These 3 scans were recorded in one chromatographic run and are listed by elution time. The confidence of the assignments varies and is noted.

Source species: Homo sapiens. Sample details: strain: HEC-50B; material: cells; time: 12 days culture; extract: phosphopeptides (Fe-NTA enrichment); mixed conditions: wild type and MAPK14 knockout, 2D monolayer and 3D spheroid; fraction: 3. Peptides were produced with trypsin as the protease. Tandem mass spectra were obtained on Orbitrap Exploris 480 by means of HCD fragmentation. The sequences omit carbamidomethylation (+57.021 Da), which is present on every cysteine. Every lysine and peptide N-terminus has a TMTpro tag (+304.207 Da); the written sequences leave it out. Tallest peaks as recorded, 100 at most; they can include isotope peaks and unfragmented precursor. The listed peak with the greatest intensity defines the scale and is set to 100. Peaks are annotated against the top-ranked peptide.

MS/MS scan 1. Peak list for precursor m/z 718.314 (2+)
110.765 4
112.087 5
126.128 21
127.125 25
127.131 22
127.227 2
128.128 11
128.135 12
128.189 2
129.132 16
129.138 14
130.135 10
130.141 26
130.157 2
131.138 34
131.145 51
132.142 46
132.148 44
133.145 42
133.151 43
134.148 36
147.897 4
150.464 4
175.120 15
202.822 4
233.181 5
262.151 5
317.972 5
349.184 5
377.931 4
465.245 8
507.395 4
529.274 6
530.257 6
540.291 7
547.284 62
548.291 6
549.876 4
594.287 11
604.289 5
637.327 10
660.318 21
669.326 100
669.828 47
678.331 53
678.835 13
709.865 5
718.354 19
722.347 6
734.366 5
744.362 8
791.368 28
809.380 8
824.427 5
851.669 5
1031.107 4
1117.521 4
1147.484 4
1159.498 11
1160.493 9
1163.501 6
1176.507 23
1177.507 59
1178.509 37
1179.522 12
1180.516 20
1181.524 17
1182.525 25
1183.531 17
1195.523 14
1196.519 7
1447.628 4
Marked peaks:
  175.120 y1
  262.151 y2
  349.184 y3
  547.284 y5
  465.245 b1
  594.287 b2
  722.347 b3
  529.274 y5-H2O
  530.257 y5-NH3
  744.362 y7-H3PO4
  791.368 b4-H3PO4
  669.326 precursor-H3PO4++
  112.087 immonium R-NH3
  126.128 tag reporter
  127.125 tag reporter
  127.131 tag reporter
  128.128 tag reporter
  128.135 tag reporter
  129.132 tag reporter
  129.138 tag reporter
  130.135 tag reporter
  130.141 tag reporter
  131.138 tag reporter
  131.145 tag reporter
  132.142 tag reporter
  132.148 tag reporter
  133.145 tag reporter
  133.151 tag reporter
  134.148 tag reporter
  548.291 y5 13C
  669.828 precursor-H3PO4++ 13C
Match: CEQS[Phospho]PTSSR
Confidence: 99%

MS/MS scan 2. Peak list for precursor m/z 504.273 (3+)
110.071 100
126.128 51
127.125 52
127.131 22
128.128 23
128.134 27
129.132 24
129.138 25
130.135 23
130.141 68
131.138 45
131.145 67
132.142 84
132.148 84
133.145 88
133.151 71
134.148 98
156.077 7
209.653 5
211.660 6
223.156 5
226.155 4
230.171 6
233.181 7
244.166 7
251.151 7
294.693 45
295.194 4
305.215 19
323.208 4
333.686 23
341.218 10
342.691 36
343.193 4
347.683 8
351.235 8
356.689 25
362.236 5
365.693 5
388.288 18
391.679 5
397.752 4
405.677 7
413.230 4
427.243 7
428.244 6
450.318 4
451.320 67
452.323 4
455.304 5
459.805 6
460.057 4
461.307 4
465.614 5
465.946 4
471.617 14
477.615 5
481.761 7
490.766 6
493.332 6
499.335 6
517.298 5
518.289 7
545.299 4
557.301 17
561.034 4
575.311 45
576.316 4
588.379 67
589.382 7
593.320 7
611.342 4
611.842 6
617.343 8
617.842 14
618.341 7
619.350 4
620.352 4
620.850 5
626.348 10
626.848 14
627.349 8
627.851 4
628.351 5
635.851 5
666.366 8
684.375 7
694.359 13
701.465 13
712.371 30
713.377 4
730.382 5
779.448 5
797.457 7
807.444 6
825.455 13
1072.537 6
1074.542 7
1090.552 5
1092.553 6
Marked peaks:
  451.320 y1
  588.379 y2
  294.693 y2++
  701.465 y3
  351.235 y3++
  362.236 b1
  405.677 b5++
  518.289 b3-H3PO4
  575.311 b4-H3PO4
  712.371 b5-H3PO4
  356.689 b5-H3PO4++
  825.455 b6-H3PO4
  413.230 b6-H3PO4++
  481.761 b7-H3PO4++
  471.617 precursor-H3PO4+++
  223.156 internal HL-CO
  251.151 internal HL
  110.071 immonium H
  305.215 intact tag
  126.128 tag reporter
  127.125 tag reporter
  127.131 tag reporter
  128.128 tag reporter
  128.134 tag reporter
  129.132 tag reporter
  129.138 tag reporter
  130.135 tag reporter
  130.141 tag reporter
  131.138 tag reporter
  131.145 tag reporter
  132.142 tag reporter
  132.148 tag reporter
  133.145 tag reporter
  133.151 tag reporter
  134.148 tag reporter
  295.194 y2++ 13C
  452.323 y1 13C
  576.316 b4-H3PO4 13C
  589.382 y2 13C
  713.377 b5-H3PO4 13C
Match: GSS[Phospho]GHLHK
Confidence: 70%
Alternative assignments: GS[Phospho]SGHLHK (prob. 25%)

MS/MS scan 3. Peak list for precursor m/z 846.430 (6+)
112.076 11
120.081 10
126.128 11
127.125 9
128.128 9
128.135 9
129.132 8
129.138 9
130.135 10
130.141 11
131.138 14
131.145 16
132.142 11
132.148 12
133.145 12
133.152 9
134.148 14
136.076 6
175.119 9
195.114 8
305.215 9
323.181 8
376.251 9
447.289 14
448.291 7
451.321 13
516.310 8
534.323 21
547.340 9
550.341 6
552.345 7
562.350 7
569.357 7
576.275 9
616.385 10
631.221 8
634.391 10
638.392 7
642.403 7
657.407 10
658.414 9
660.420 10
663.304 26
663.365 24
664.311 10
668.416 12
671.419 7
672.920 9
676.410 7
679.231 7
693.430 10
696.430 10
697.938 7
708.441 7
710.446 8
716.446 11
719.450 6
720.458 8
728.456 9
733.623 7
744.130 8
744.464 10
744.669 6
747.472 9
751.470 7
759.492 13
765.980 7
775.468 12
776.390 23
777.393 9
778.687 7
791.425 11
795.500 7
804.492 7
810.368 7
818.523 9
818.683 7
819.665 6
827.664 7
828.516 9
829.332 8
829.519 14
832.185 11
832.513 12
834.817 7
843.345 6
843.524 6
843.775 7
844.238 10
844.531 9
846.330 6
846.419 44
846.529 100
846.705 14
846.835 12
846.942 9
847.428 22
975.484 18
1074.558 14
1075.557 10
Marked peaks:
  175.119 y1
  576.275 y5
  663.304 y6
  776.390 y7
  975.484 y9
  1074.558 y10
  376.251 b1
  447.289 b2
  534.323 b3
  663.365 b4
  791.425 b5
  516.310 b3-H2O
  120.081 immonium F
  136.076 immonium Y
  305.215 intact tag
  126.128 tag reporter
  127.125 tag reporter
  128.128 tag reporter
  128.135 tag reporter
  129.132 tag reporter
  129.138 tag reporter
  130.135 tag reporter
  130.141 tag reporter
  131.138 tag reporter
  131.145 tag reporter
  132.142 tag reporter
  132.148 tag reporter
  133.145 tag reporter
  133.152 tag reporter
  134.148 tag reporter
  448.291 b2 13C
  664.311 y6 13C
  777.393 y7 13C
  1075.557 y10 13C
Match: AASEQQADTSGGDS[Phospho]PKDESKPPFSYAQLIVQAISSAQDR via the M+1 peak
Confidence: 35%
Alternative assignments: AASEQQADT[Phospho]SGGDSPKDESKPPFSYAQLIVQAISSAQDR via the M+1 peak (prob. 15%); AASEQQADTS[Phospho]GGDSPKDESKPPFSYAQLIVQAISSAQDR via the M+1 peak (prob. 15%); AASEQQADTSGGDSPKDESKPPFSY[Phospho]AQLIVQAISSAQDR via the M+1 peak (prob. 10%)